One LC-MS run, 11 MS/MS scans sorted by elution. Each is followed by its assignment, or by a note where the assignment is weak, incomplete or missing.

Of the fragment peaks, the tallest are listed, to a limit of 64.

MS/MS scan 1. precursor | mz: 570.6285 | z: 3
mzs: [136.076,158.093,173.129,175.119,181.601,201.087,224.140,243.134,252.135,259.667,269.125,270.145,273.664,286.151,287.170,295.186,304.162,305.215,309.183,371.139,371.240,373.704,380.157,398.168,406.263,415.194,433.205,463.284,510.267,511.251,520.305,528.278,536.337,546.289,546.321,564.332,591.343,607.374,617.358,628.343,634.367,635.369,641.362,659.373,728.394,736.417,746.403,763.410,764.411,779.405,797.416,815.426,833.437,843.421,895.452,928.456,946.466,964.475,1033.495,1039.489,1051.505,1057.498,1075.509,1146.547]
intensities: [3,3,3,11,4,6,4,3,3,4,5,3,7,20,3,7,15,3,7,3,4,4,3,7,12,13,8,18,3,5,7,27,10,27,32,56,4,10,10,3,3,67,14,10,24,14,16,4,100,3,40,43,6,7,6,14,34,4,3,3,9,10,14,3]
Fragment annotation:
mz,ion
175.119,y1 +R
286.151,y2 +E[Dehydrated]
415.194,y3 +E
528.278,y4 +L
641.362,y5 +I
728.394,y6 +S
815.426,y7 +S
946.466,y8 +M
1075.509,y9 +E
1146.547,y10 +A
406.263,b1 +[TMTpro]-T
463.284,b2 +G
564.332,b3 +T
635.369,b4 +A
764.411,b5 +E
895.452,b6 +M
158.093,y1-NH3
269.125,y2-NH3
398.168,y3-NH3
510.267,y4-H2O
511.251,y4-NH3
797.416,y7-H2O
928.456,y8-H2O
1057.498,y9-H2O
546.321,b3-H2O
617.358,b4-H2O
746.403,b5-H2O
964.475,b7-H2O
1051.505,b8-H2O
536.337,a3
607.374,a4
736.417,a5
201.087,int AE
243.134,int LE
305.215,intact tag
Potential peptides: {"[TMTpro]-TGTAEMSSILEE[Dehydrated]R": 0.50, "[TMTpro]-TGTAEMS[Dehydrated]SILEER": 0.20, "[TMTpro]-TGTAEMSSILE[Dehydrated]ER": 0.10, "[TMTpro]-TGTAEMSS[Dehydrated]ILEER": 0.10}
The doubt is over which residue is modified.

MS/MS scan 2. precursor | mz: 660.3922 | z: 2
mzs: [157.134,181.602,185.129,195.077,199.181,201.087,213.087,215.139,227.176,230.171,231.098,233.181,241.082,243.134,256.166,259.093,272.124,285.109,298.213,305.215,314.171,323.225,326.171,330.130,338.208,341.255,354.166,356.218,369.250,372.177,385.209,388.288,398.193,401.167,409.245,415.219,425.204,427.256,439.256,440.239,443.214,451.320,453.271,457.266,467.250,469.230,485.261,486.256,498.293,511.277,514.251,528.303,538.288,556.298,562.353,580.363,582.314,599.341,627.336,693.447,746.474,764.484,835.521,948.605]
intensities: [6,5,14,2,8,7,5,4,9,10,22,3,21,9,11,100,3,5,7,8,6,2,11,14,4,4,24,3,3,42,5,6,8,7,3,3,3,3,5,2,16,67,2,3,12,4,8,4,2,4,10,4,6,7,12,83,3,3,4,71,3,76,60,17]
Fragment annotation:
mz,ion
451.320,y1 +K[TMTpro]
580.363,y2 +E
693.447,y3 +L
764.484,y4 +A
835.521,y5 +A
948.605,y6 +L
259.093,b2 +EE
372.177,b3 +I
485.261,b4 +L
556.298,b5 +A
627.336,b6 +A
562.353,y2-H2O
746.474,y4-H2O
241.082,b2-H2O
354.166,b3-H2O
467.250,b4-H2O
538.288,b5-H2O
231.098,a2
457.266,a4
528.303,a5
599.341,a6
157.134,int LA-CO
185.129,int LA
199.181,int IL-CO
215.139,int EI-CO
227.176,int IL
243.134,int EI
256.166,int LAA
298.213,int ILA
314.171,int ALE
338.208,int EIL-H2O
356.218,int EIL
369.250,int ILAA
385.209,int AALE
427.256,int EILA
305.215,intact tag
Potential peptides: {"EEILAALEK[TMTpro]": 0.99}

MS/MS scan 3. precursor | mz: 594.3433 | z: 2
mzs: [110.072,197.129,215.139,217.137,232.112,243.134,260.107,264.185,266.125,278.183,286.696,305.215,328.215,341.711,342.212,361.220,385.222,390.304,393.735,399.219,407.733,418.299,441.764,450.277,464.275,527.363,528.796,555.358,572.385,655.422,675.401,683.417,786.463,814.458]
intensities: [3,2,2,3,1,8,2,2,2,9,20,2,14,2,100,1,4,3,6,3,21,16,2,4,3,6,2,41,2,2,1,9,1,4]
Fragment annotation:
mz,ion
418.299,b1 +[TMTpro]-L
555.358,b2 +H
683.417,b3 +Q
814.458,b4 +M
407.733,b4++
464.275,b5++ +I
528.796,b6++ +E
243.134,y2-H2O
399.219,b4-NH3++
390.304,a1
527.363,a2
655.422,a3
786.463,a4
110.072,immonium H
305.215,intact tag
Potential peptides: {"[TMTpro]-LHQMIEL": 0.98}

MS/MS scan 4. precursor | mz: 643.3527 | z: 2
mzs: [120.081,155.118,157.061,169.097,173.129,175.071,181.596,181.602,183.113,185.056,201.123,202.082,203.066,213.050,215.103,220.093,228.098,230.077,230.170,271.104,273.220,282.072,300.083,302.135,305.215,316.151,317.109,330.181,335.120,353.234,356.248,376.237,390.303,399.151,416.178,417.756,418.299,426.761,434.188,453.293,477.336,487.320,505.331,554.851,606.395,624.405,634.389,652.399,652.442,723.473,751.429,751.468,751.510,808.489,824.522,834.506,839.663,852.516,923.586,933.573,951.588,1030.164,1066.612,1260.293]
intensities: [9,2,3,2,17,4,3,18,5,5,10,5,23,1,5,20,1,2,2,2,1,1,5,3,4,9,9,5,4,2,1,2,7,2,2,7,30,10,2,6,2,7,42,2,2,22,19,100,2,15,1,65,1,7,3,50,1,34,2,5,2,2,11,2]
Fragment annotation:
mz,ion
220.093,y2 +SN
335.120,y3 +D
434.188,y4 +V
418.299,b1 +[TMTpro]-L
505.331,b2 +S
652.399,b3 +F
751.468,b4 +V
852.516,b5 +T
951.588,b6 +V
1066.612,b7 +D
202.082,y2-H2O
203.066,y2-NH3
317.109,y3-H2O
416.178,y4-H2O
487.320,b2-H2O
634.389,b3-H2O
834.506,b5-H2O
933.573,b6-H2O
390.303,a1
477.336,a2
624.405,a3
723.473,a4
824.522,a5
923.586,a6
173.129,int VT-CO
183.113,int VT-H2O
201.123,int VT
215.103,int VD
302.135,int VDS
316.151,int TVD
120.081,immonium F
305.215,intact tag
Potential peptides: {"[TMTpro]-LSFVTVDSN": 0.99}

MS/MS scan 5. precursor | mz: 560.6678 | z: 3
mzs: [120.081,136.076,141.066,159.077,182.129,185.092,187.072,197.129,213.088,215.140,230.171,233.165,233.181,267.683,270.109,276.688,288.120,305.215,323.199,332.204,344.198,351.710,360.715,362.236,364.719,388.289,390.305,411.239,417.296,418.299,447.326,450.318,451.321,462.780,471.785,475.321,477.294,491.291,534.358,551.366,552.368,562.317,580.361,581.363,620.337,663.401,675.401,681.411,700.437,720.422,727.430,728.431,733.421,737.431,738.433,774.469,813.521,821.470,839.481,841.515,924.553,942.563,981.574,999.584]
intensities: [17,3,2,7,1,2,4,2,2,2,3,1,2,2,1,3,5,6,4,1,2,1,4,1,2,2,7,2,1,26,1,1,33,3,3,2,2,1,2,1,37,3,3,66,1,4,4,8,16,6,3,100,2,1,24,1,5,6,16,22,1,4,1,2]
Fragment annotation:
mz,ion
451.321,y1 +K[TMTpro]
552.368,y2 +T
276.688,y2++
681.411,y3 +E
738.433,y4 +G
839.481,y5 +T
418.299,b1 +[TMTpro]-I
581.363,b2 +Y
728.431,b3 +F
841.515,b4 +I
942.563,b5 +T
999.584,b6 +G
534.358,y2-H2O
267.683,y2-H2O++
663.401,y3-H2O
332.204,y3-H2O++
720.422,y4-H2O
360.715,y4-H2O++
821.470,y5-H2O
411.239,y5-H2O++
924.553,b5-H2O
981.574,b6-H2O
390.305,a1
700.437,a3
813.521,a4
141.066,int TG-H2O
159.077,int TG
187.072,int GE
197.129,int IT-H2O
215.140,int IT
270.109,int TGE-H2O
288.120,int TGE
120.081,immonium F
136.076,immonium Y
305.215,intact tag
Potential peptides: {"[TMTpro]-IYFITGETK[TMTpro]": 0.99}

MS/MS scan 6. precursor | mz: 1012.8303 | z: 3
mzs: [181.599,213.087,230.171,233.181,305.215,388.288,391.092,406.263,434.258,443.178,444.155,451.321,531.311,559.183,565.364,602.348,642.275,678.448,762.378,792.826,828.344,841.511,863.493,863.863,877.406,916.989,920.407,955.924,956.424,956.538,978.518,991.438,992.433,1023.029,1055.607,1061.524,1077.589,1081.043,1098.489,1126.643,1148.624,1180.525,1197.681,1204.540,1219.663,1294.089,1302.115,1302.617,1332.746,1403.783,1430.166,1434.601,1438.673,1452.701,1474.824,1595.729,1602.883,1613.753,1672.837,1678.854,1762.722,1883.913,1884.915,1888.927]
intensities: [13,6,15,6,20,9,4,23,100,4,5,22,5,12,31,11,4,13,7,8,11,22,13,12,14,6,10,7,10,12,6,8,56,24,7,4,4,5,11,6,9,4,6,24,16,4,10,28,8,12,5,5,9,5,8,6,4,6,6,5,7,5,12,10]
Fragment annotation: -
Potential peptides: none found

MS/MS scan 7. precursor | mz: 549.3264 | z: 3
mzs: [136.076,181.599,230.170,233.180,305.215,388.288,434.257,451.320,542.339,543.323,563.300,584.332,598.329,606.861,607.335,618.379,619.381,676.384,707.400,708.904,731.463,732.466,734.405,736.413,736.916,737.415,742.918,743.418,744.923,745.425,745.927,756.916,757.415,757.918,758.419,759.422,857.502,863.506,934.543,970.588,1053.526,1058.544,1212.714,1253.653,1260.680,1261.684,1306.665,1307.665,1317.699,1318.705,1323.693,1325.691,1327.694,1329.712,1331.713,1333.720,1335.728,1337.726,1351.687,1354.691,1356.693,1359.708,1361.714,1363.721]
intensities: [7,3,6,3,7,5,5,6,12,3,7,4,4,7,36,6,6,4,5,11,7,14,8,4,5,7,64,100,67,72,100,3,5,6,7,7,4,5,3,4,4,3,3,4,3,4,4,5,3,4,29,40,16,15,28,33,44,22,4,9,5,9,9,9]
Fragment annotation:
mz,ion
451.320,y1 +K[TMTpro]
857.502,y5
970.588,y6 +L
542.339,y7++ +I
1212.714,y8 +E
606.861,y8++
434.257,b1 +[TMTpro]-E
563.300,b2 +E
676.384,b3 +I
584.332,y2-H2O
543.323,precursor-H2O+++
305.215,intact tag
Potential peptides: {"[TMTpro]-EEILAALEK[TMTpro] + a sodium ion in place of a proton (+21.982 Da) (site open)": 0.30}

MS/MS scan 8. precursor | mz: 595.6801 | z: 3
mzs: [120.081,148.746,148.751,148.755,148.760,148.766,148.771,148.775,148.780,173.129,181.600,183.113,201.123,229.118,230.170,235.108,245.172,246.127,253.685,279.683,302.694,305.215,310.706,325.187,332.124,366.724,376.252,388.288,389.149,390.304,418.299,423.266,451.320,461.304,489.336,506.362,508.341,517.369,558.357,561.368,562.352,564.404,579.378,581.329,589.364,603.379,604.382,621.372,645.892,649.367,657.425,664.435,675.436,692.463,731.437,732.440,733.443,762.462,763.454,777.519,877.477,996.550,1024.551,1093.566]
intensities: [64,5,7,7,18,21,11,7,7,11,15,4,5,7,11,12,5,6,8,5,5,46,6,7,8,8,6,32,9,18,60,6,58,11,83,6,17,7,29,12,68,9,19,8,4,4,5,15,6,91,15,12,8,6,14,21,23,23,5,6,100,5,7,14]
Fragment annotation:
mz,ion
451.320,y1 +K[TMTpro]
579.378,y2 +Q
692.463,y3 +L
418.299,b1 +[TMTpro]-I
489.336,b2 +A
649.367,b3 +C[Carbamidomethyl]
877.477,b5 +LD
1024.551,b6 +F
1093.566,b7 +S[Dehydrated]
561.368,y2-H2O
562.352,y2-NH3
675.436,y3-NH3
390.304,a1
621.372,a3
996.550,a6
183.113,int S[Dehydrated]L
201.123,int LD-CO
229.118,int LD
332.124,int DFS[Dehydrated]
389.149,int C[Carbamidomethyl]LD
120.081,immonium F
305.215,intact tag
Potential peptides: {"[TMTpro]-IAC[Carbamidomethyl]LDFS[Dehydrated]LQK[TMTpro]": 0.90}

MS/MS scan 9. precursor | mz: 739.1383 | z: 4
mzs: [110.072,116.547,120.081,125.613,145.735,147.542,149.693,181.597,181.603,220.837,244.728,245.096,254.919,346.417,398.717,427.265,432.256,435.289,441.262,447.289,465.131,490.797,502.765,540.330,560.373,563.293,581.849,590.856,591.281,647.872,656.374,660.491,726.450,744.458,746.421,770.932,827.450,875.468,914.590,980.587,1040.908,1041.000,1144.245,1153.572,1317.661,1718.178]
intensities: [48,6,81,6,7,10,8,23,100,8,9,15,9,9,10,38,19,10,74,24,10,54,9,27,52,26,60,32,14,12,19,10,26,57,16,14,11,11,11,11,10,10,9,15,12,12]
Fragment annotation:
mz,ion
591.281,y5
1153.572,y10
447.289,b2 +[TMTpro]-AA
560.373,b3 +L
744.458,b5 +PS
441.262,b6++ +H
980.587,b7 +V
490.797,b7++
540.330,b8++ +V
590.856,b9++ +T
656.374,b10++ +M
827.450,b13++ +LDN
726.450,b5-H2O
432.256,b6-H2O++
581.849,b9-H2O++
245.096,int PM[Oxidation]
563.293,int PTNLH
110.072,immonium H
120.081,immonium F
Potential peptides: {"[TMTpro]-AALPSHVVTMLDNFPTNLHPM[Oxidation]SQL": 0.85}

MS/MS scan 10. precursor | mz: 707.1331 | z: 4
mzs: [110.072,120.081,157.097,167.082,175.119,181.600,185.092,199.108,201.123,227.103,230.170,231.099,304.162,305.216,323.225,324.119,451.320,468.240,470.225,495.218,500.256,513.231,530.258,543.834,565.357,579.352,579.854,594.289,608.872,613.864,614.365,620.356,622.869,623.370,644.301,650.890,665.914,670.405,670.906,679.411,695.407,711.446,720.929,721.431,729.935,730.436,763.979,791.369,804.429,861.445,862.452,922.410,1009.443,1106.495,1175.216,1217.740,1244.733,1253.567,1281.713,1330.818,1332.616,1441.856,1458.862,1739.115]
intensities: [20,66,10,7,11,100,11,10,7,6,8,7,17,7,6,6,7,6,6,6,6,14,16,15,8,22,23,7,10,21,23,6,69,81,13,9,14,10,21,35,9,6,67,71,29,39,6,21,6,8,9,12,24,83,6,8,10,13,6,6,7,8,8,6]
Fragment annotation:
mz,ion
175.119,y1 +R
304.162,y2 +E
530.258,y4 +PE
644.301,y5 +N
791.369,y6 +F
922.410,y7 +M
1009.443,y8 +S
1106.495,y9 +P
1253.567,y10 +F
543.834,b8++
579.352,b9++ +A
1244.733,b10 +S
622.869,b10++
679.411,b11++ +L
1458.862,b12 +T
729.935,b12++
513.231,y4-NH3
711.446,b4-NH3
613.864,b10-H2O++
670.405,b11-H2O++
720.929,b12-H2O++
157.097,int PS-CO
167.082,int PS-H2O
185.092,int PS
199.108,int PE-CO
201.123,int IS
227.103,int PE
120.081,immonium F
305.216,intact tag
579.854,b9++ 13C
614.365,b10-H2O++ 13C
623.370,b10++ 13C
670.906,b11-H2O++ 13C
721.431,b12-H2O++ 13C
730.436,b12++ 13C
Potential peptides: {"[TMTpro]-GRPIISASASLTIFPSMFNPEER with an M+1 precursor": 0.99}

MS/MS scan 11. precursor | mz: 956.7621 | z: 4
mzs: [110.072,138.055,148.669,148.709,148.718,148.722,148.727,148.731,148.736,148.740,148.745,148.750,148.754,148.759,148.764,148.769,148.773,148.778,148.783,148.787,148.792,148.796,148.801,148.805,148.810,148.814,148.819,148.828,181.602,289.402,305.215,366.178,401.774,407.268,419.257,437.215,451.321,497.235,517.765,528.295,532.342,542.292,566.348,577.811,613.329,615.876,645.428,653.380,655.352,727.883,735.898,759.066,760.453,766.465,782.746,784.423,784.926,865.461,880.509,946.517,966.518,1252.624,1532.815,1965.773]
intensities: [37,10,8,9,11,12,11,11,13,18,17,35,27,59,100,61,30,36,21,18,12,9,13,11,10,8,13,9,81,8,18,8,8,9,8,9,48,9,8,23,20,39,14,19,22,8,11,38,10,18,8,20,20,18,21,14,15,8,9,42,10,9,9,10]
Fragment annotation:
mz,ion
451.321,y1 +K[TMTpro]
566.348,y2 +D
653.380,y3 +S
766.465,y4 +L
880.509,y5 +N
419.257,b1 +[TMTpro]-N
532.342,b2 +L
645.428,b3 +I
760.453,b4 +D
946.517,b6 +EG
542.292,b7++ +H
577.811,b8++ +A
613.329,b9++ +A
727.883,b11++ +TQ
784.423,b12++ +L
1532.815,y11-NH3
366.178,int LHD
437.215,int LHDA
110.072,immonium H
305.215,intact tag
784.926,b12++ 13C
Potential peptides: {"[TMTpro]-NLIDEGHAATQLVNQLHDAIIENENLSDK[TMTpro] with an M+1 precursor": 0.98}

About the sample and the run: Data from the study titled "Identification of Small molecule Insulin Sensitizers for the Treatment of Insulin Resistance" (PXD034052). Sample source (organism): Mus musculus. Reduction, alkylation, SP3 cleanup, trypsin/Lys-C digestion, TMTpro-16plex labelling, pooling, basic pH reverse-phase fractionation (24 fractions, 12 analysed), stage-tip desalting, LC-MS/MS on Orbitrap Eclipse. The sample: multiplex: pooled TMTpro-16plex channels of mixed experimental conditions. The digesting enzyme was trypsin. For these measurements the instrument was Orbitrap Eclipse and fragmentation was done by HCD.